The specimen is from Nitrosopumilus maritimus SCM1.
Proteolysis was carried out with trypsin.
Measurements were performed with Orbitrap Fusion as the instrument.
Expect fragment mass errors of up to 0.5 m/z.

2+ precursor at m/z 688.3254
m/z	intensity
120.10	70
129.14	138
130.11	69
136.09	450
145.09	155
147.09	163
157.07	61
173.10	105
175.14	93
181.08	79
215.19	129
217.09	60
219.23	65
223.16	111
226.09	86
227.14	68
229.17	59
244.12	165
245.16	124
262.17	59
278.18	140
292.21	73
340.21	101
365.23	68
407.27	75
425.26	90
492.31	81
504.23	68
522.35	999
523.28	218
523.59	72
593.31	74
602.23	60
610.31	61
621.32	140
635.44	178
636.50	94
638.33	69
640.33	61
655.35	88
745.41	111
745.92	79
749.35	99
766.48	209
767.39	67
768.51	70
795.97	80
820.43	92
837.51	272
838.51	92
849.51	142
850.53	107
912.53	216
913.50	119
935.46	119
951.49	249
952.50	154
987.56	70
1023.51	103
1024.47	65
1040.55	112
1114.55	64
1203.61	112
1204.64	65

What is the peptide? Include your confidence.
SSSYNAMIPFMK, very high, 99%

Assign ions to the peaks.
- y4, 522.35
- imm. Y, 136.09
- y7, 837.51
- y8 or b9, 951.49
- y4 iso1, 523.28
- y6, 766.48
- y5, 635.44
- b3-H2O, 244.12
- y1 or a2, 147.09
- y2, 278.18
- y1-H2O, 129.14
- y5 iso1, 636.50
- b2, 175.14
- y7-NH3, 820.43
- y7 iso1, 838.51
- b4 or y3, 425.26
- b6-NH3, 593.31
- imm. F, 120.10
- y4-H2O, 504.23
- y6 iso1, 767.39
- y9, 1114.55
- b6, 610.31
- b2-H2O, 157.07
- b3, 262.17